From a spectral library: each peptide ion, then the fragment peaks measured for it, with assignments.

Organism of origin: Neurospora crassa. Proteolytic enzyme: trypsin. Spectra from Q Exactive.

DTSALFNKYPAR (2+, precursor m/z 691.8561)
mz 101.072 intens 1
mz 110.072 intens 6
mz 112.088 intens 2 [R-NH3 immonium]
mz 120.081 intens 4 [F immonium]
mz 127.087 intens 1
mz 129.103 intens 17
mz 130.087 intens 4
mz 136.076 intens 11 [Y immonium]
mz 144.066 intens 2
mz 147.113 intens 10
mz 155.082 intens 20
mz 158.093 intens 1 [y1-NH3]
mz 159.077 intens 1
mz 171.077 intens 2
mz 175.120 intens 12 [y1]
mz 187.109 intens 1
mz 189.088 intens 7 [a2]
mz 199.072 intens 3 [b2-H2O]
mz 215.140 intens 2
mz 217.082 intens 11 [b2]
mz 240.171 intens 4
mz 242.188 intens 3
mz 243.132 intens 2
mz 249.160 intens 7
mz 258.146 intens 1
mz 260.198 intens 5
mz 268.094 intens 4
mz 268.166 intens 19
mz 272.173 intens 6
mz 277.155 intens 3
mz 286.103 intens 7 [b3-H2O]
mz 286.178 intens 3
mz 317.218 intens 8
mz 326.183 intens 1 [y3-NH3]
mz 343.210 intens 5 [y3]
mz 357.140 intens 5 [b4-H2O]
mz 357.226 intens 1
mz 396.262 intens 3
mz 397.263 intens 3
mz 414.272 intens 72
mz 415.275 intens 100
mz 432.230 intens 3
mz 448.234 intens 1 [y7 2+]
mz 506.274 intens 4 [y4]
mz 528.360 intens 1
mz 535.257 intens 1
mz 634.367 intens 4 [y5]
mz 641.861 intens 12
mz 642.361 intens 12
mz 674.329 intens 1
mz 698.323 intens 2
mz 748.407 intens 5 [y6]
mz 861.385 intens 3
mz 895.480 intens 10 [y7]
mz 926.491 intens 3
mz 1008.560 intens 4 [y8]
mz 1011.534 intens 3
mz 1079.598 intens 1 [y9]
Confidence: near certain

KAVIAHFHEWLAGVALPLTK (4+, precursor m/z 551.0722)
mz 101.072 intens 6
mz 102.055 intens 8 [E immonium]
mz 104.108 intens 27
mz 110.072 intens 48 [H immonium]
mz 120.081 intens 33 [F immonium]
mz 129.103 intens 73 [y1-H2O]
mz 130.065 intens 18
mz 130.087 intens 11 [y1-NH3]
mz 136.076 intens 39
mz 143.118 intens 9 [internal AV-CO]
mz 147.113 intens 20 [y1]
mz 155.118 intens 7
mz 157.097 intens 7 [internal GV]
mz 157.134 intens 21 [internal IA-CO]
mz 159.092 intens 46 [W immonium]
mz 171.113 intens 10 [internal AV]
mz 173.129 intens 8
mz 175.119 intens 18
mz 183.114 intens 8 [b2-NH3]
mz 183.150 intens 19 [internal LP-CO]
mz 184.074 intens 48
mz 185.129 intens 9 [internal IA]
mz 185.166 intens 11
mz 187.145 intens 26 [internal LT-CO]
mz 199.181 intens 10
mz 200.140 intens 9 [b2]
mz 201.124 intens 10
mz 211.145 intens 24 [internal LP]
mz 212.103 intens 7
mz 215.139 intens 17 [internal LT]
mz 219.150 intens 6
mz 228.134 intens 14 [internal AGV]
mz 229.653 intens 7 [y4 2+]
mz 230.151 intens 12 [y2-H2O]
mz 248.161 intens 43 [y2]
mz 282.183 intens 11 [b3-NH3]
mz 285.135 intens 6 [internal HF]
mz 312.193 intens 19 [internal PLT]
mz 361.243 intens 10 [y3]
mz 397.885 intens 7
mz 440.287 intens 12 [y4-H2O]
mz 452.763 intens 10 [b8 2+]
mz 458.299 intens 100 [y4]
mz 471.294 intens 9
mz 480.268 intens 6
mz 503.284 intens 7
mz 508.770 intens 6 [b9-NH3 2+]
mz 517.284 intens 32 [b9 2+]
mz 571.384 intens 13 [y5]
mz 577.320 intens 9
mz 587.814 intens 6
mz 588.321 intens 6
mz 596.327 intens 19
mz 610.325 intens 25 [b10 2+]
mz 642.420 intens 40 [y6]
mz 653.369 intens 6
mz 666.864 intens 18 [b11 2+]
mz 667.354 intens 8
mz 674.355 intens 7
mz 730.895 intens 15 [b13 2+]
mz 767.452 intens 8 [b7]
mz 774.452 intens 12
mz 798.504 intens 9 [y8]
mz 1033.553 intens 9 [b9]
Confidence: near certain

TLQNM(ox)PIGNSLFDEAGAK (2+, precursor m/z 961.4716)
mz 101.072 intens 83 [Q immonium]
mz 120.081 intens 30 [F immonium]
mz 129.103 intens 70 [y1-H2O]
mz 130.087 intens 26 [y1-NH3]
mz 136.076 intens 45
mz 147.114 intens 39 [y1]
mz 155.082 intens 11
mz 181.061 intens 28
mz 183.150 intens 48 [internal PI-CO]
mz 187.145 intens 96 [a2]
mz 197.129 intens 11 [b2-H2O]
mz 198.088 intens 22
mz 211.145 intens 10 [internal PI]
mz 215.140 intens 41 [b2]
mz 218.151 intens 14 [y2]
mz 225.099 intens 11
mz 226.083 intens 27
mz 228.135 intens 23
mz 242.150 intens 11 [internal LQ]
mz 243.109 intens 81 [internal QN]
mz 244.166 intens 29
mz 262.086 intens 65 [internal NM(ox)]
mz 275.173 intens 66 [y3]
mz 325.187 intens 10 [b3-H2O]
mz 326.147 intens 21
mz 328.189 intens 11
mz 338.182 intens 47
mz 339.168 intens 10
mz 343.198 intens 11 [b3]
mz 346.210 intens 75 [y4]
mz 372.135 intens 11
mz 373.119 intens 42
mz 382.209 intens 34 [internal PIGN]
mz 390.145 intens 36 [internal QNM(ox)]
mz 440.216 intens 11 [b4-NH3]
mz 456.155 intens 11
mz 457.243 intens 46 [b4]
mz 475.255 intens 45 [y5]
mz 586.275 intens 10 [b5-H2O]
mz 587.255 intens 25 [b5-NH3]
mz 590.278 intens 59 [y6]
mz 604.273 intens 34 [b5]
mz 668.362 intens 36
mz 668.873 intens 9
mz 737.347 intens 45 [y7]
mz 844.412 intens 11
mz 850.430 intens 13 [y8]
mz 867.491 intens 23
mz 907.511 intens 22
mz 928.429 intens 11
mz 929.462 intens 13
mz 937.459 intens 41 [y9]
mz 994.542 intens 10
mz 1051.510 intens 11 [y10]
mz 1108.531 intens 96 [y11]
mz 1109.520 intens 33
mz 1114.518 intens 12
mz 1185.540 intens 22
mz 1221.603 intens 11 [y12]
mz 1291.777 intens 9
mz 1301.643 intens 11 [y13-NH3]
mz 1318.668 intens 100 [y13]
mz 1334.699 intens 9
mz 1335.709 intens 30
Confidence: near certain

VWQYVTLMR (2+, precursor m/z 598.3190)
mz 101.072 intens 20 [Q immonium]
mz 102.056 intens 12
mz 110.072 intens 31
mz 120.081 intens 100
mz 127.087 intens 81
mz 129.103 intens 43
mz 130.066 intens 15
mz 131.082 intens 10
mz 132.081 intens 17
mz 136.076 intens 22 [Y immonium]
mz 143.119 intens 9
mz 147.113 intens 11
mz 157.134 intens 43
mz 158.093 intens 12 [y1-NH3]
mz 159.077 intens 16
mz 159.092 intens 48 [W immonium]
mz 170.061 intens 22
mz 175.120 intens 48 [y1]
mz 183.150 intens 16
mz 184.074 intens 11
mz 185.129 intens 21
mz 185.165 intens 8
mz 187.087 intens 38
mz 187.145 intens 9
mz 191.118 intens 10
mz 197.129 intens 9
mz 199.108 intens 12
mz 215.140 intens 43
mz 233.165 intens 29
mz 243.134 intens 34
mz 258.163 intens 36 [a2]
mz 264.136 intens 8
mz 282.182 intens 8
mz 286.156 intens 28 [b2]
mz 289.133 intens 15 [y2-NH3]
mz 298.119 intens 14
mz 314.172 intens 8
mz 315.144 intens 9
mz 342.131 intens 9
mz 359.239 intens 8
mz 392.215 intens 13
mz 402.219 intens 8 [y3-NH3]
mz 414.216 intens 9 [b3]
mz 419.245 intens 10 [y3]
mz 431.237 intens 12
mz 446.741 intens 9 [y7-H2O 2+]
mz 489.280 intens 16
mz 520.292 intens 26 [y4]
mz 530.309 intens 12
mz 602.364 intens 15
mz 619.362 intens 30 [y5]
mz 673.403 intens 17
mz 733.431 intens 16
mz 782.425 intens 58 [y6]
mz 786.492 intens 8
mz 787.430 intens 18
mz 883.539 intens 26
mz 892.474 intens 14 [y7-H2O]
mz 893.461 intens 27 [y7-NH3]
mz 910.483 intens 65 [y7]
mz 916.472 intens 13
mz 951.546 intens 8
mz 1013.537 intens 9
mz 1184.624 intens 9
Confidence: near certain